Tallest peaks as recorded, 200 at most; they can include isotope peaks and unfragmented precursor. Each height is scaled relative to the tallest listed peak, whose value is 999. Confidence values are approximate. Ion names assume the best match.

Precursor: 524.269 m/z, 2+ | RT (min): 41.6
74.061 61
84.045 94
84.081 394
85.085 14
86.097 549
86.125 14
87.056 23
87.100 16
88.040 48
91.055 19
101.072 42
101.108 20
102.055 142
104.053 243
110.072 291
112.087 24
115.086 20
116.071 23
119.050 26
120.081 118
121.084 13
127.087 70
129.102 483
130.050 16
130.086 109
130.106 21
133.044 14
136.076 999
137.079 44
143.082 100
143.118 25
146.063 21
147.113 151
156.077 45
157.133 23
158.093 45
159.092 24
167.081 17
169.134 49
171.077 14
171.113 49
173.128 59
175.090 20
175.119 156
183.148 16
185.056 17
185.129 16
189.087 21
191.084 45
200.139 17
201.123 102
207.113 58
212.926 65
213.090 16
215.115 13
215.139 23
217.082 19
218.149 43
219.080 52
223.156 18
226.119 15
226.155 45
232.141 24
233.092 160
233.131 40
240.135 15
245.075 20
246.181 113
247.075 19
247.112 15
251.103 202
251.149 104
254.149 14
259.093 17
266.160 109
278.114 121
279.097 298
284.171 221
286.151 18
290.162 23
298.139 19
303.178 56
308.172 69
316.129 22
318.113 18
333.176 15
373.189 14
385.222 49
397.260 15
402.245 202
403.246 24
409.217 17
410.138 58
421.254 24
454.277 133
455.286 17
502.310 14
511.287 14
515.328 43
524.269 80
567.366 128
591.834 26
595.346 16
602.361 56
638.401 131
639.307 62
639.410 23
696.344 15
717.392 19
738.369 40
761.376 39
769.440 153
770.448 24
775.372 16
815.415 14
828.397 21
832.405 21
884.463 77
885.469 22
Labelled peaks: 147.113 [y1+] | 284.171 [y2+] | 397.260 [y3+] | 454.277 [y4+] | 567.366 [y5+] | 638.401 [y6+] | 769.440 [y7+] | 385.222 [y7++] | 884.463 [y8+] | 279.097 [b2+] | 410.138 [b3+] | 129.102 [y1-H2O+] | 130.086 [y1-NH3+] | 266.160 [y2-H2O+] | 251.103 [a2+] | 524.269 [parent++] | 143.118 [internal IG-CO] | 157.133 [internal AI-CO] | 171.113 [internal IG] | 185.129 [internal AI] | 219.080 [internal DM-CO] | 223.156 [internal LH-CO] | 247.075 [internal DM] | 251.149 [internal LH] | 308.172 [internal GLH] | 318.113 [internal DMA] | 373.189 [internal MAIG] | 421.254 [internal IGLH] | 84.081 [immonium K-NH3] | 86.097 [immonium L/I] | 88.040 [immonium D] | 101.108 [immonium K] | 104.053 [immonium M] | 110.072 [immonium H] | 136.076 [immonium Y] | 85.085 [immonium K-NH3 isotope] | 87.100 [immonium L/I isotope] | 130.106 [y1-H2O+ isotope] | 137.079 [immonium Y isotope] | 639.410 [y6+ isotope] | 770.448 [y7+ isotope] | 885.469 [y8+ isotope]
Peptide call: YDMAIGLHK (prob. 99%)
Elemental formula: C47H74N12O13S
Monoisotopic mass: 1046.5219 Da
Share of listed intensity explained: 64%
Bond coverage: 8 of 8
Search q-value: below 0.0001
Source protein: Large ribosomal subunit protein eL36 (DPMN_048300, A0A9D4DAZ4)
Order taken from the database: none

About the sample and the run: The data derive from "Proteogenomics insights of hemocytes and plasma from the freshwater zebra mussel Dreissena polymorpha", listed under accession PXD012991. Species of origin: Dreissena polymorpha. Proteins were digested with trypsin. Data were collected on Q Exactive.